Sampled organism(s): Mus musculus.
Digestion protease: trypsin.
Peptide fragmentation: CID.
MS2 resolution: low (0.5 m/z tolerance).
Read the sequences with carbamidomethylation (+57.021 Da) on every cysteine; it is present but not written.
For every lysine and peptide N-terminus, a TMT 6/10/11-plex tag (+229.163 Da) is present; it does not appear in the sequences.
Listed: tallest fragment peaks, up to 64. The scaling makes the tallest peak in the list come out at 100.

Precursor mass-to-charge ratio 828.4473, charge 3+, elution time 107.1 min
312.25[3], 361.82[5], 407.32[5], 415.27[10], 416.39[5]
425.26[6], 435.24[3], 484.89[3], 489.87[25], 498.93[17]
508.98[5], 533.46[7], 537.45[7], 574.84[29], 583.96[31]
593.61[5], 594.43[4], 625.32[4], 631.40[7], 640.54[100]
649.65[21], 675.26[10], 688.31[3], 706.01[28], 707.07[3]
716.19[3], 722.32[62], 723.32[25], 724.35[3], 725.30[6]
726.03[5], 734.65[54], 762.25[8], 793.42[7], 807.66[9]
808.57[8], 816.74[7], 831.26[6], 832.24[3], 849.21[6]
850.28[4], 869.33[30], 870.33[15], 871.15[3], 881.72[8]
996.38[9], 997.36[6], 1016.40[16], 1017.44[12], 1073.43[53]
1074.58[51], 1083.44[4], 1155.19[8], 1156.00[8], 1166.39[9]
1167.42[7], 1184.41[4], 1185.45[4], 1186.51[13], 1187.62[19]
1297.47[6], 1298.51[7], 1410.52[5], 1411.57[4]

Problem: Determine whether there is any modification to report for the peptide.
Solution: Nope.

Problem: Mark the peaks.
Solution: b2 (415.27) | y7++ (435.24) | y15+++ (574.84) | y5 (625.32) | b10-H2O++ (640.54) | b4 (675.26) | b11++ (706.01) | y6 (722.32) | y6 M+1 (723.32) | b12-H2O++ (725.30) | b12++ (734.65) | b5 (762.25) | b13++ (807.66) | b6-H2O (831.26) | b6 (849.21) | b6 M+1 (850.28) | y7 (869.33) | y7 M+1 (870.33) | b7 (996.38) | b7 M+1 (997.36) | y8 (1016.40) | y8 M+1 (1017.44) | y9 (1073.43) | b8 (1083.44) | b19++ (1155.19) | b9-H2O (1166.39) | b9 (1184.41) | y10 (1186.51) | b10 (1297.47) | b11 (1410.52) | b11 M+1 (1411.57)

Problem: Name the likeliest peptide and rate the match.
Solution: ANPYSSFSTLLGFFPSIIHR
Assignment confidence: 99%
Other contenders: nothing close

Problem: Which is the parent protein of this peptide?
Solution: NADH-ubiquinone oxidoreductase chain 5 (Mtnd5, P03921), residues 516 to 535; the same sequence is also encoded elsewhere (other genes: 4).

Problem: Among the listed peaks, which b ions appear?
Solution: b2, b4, b5, b6, b7, b8, b9, b10, b11, b12, b13 and b19.

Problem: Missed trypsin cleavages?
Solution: Zero missed sites.